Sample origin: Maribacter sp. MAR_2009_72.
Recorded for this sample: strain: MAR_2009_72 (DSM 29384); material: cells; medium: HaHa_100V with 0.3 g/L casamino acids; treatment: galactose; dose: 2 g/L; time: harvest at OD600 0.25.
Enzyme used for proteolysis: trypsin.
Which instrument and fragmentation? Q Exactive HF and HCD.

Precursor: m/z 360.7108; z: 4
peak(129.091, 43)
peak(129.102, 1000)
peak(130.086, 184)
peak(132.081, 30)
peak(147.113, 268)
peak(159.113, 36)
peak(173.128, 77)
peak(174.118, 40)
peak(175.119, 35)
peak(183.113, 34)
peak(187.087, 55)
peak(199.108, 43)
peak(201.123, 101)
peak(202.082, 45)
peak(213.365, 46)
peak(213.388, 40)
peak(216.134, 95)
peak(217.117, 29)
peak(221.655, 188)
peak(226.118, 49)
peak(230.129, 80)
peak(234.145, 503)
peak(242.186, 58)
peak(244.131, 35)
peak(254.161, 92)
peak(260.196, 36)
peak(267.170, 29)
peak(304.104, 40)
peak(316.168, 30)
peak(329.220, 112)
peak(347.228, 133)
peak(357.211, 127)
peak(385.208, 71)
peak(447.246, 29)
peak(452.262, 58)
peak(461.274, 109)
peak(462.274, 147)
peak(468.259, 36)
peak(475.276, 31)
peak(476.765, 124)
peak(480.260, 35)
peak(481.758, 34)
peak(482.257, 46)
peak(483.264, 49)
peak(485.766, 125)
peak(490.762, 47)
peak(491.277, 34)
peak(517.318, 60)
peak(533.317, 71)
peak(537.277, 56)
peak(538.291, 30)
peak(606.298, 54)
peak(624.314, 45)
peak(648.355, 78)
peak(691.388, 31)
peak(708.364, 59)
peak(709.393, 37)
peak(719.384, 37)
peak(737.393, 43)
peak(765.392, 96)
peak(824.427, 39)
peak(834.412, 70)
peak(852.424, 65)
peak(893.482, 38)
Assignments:
- 147.113: y1+ +K
- 234.145: y2+ +S
- 347.228: y3+ +I
- 174.118: y3++
- 491.277: y5+ +GS
- 485.766: y9++
- 242.186: b2+ +IK
- 357.211: b3+ +D
- 475.276: b8++
- 129.102: y1-H2O+
- 130.086: y1-NH3+
- 216.134: y2-H2O+
- 217.117: y2-NH3+
- 476.765: y9-H2O++
- 538.291: b10-H2O++
- 329.220: a3+
- 537.277: PRPEG internal
Candidate peptides:
#1 IKDIPRPEGSISK | 0.99
PTMs: none; Molecular formula: C63H110N18O20; Calculated monoisotopic mass: 1438.8144 Da; Source protein: Gliding motility-associated protein GldM (SAMN05192540_0620, A0A1H4JWF0); Residues: 409-421; Neutral mass: 1438.814 Da